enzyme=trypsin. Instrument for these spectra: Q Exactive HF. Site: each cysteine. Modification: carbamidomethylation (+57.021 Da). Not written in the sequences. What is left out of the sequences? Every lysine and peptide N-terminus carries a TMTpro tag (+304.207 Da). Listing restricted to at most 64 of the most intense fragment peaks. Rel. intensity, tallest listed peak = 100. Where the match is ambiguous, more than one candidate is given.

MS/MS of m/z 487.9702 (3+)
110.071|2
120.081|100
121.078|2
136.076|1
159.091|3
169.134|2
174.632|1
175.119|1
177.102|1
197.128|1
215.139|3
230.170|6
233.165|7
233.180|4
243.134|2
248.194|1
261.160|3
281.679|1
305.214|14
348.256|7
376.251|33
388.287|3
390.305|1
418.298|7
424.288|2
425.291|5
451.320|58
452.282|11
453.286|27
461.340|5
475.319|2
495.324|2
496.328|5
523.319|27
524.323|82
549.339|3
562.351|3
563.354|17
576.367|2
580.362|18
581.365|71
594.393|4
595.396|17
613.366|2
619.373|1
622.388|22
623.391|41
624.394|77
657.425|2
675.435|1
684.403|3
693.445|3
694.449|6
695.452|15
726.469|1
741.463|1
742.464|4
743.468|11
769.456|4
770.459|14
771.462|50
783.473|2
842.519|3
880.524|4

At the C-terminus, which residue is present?
Lysine, K.

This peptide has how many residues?
Residues: 7.

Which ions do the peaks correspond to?
451.320 [y1]; 580.362 [y2]; 693.445 [y3]; 452.282 [b1]; 523.319 [b2]; 622.388 [b3]; 769.456 [b4]; 562.351 [y2-H2O]; 281.679 [y2-H2O(2+)]; 675.435 [y3-H2O]; 424.288 [a1]; 495.324 [a2]; 594.393 [a3]; 741.463 [a4]; 120.081 [imm. F]; 305.214 [whole tag]

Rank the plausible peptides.
FAVFIEK
Posterior probability: 99%